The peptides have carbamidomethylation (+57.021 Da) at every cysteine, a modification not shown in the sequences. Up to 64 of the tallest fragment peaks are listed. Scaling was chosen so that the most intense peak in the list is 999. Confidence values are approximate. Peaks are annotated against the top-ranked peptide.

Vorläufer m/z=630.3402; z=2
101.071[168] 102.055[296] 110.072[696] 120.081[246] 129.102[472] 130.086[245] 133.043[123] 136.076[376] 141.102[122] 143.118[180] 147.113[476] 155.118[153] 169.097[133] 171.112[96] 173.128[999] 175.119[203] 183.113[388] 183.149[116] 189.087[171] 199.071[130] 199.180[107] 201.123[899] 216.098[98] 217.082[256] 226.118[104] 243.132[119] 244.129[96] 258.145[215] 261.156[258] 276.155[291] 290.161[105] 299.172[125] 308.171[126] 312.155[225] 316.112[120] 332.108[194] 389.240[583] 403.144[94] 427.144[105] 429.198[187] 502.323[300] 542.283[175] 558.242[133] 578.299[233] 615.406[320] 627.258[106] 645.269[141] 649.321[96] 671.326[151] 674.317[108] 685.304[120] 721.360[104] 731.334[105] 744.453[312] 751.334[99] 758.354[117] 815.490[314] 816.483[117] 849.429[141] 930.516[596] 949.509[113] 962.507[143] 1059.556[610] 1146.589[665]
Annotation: 147.113 (y1), 276.155 (y2), 389.240 (y3), 502.323 (y4), 615.406 (y5), 744.453 (y6), 815.490 (y7), 930.516 (y8), 1059.556 (y9), 1146.589 (y10), 201.123 (b2), 645.269 (b6), 758.354 (b7), 129.102 (y1-H2O), 130.086 (y1-NH3), 258.145 (y2-H2O), 183.113 (b2-H2O), 312.155 (b3-H2O), 627.258 (b6-H2O), 173.128 (a2), 189.087 (internal SE-CO), 199.071 (internal SE-H2O), 217.082 (internal SE), 243.132 (internal EL), 316.112 (internal EDA), 332.108 (internal SED), 403.144 (internal SEDA), 429.198 (internal DAEL), 102.055 (imm E)
What it could be:
1) LSEDAELIIEK | 99%
Mods: none
Chemical formula: C55H94N12O21
Error: +0.2 ppm
Intensity explained: 64%
Species: Psylliodes chrysocephalus

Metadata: Sample origin: Psylliodes chrysocephalus. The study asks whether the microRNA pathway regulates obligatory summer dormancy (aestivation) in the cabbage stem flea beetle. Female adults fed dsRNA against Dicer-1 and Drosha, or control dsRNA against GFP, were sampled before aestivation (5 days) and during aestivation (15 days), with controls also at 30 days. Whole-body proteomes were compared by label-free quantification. Recorded for this sample: material: whole body, adult females (pool of 4). enzyme=trypsin. Mass spectrometer Q Exactive, fragmentation HCD.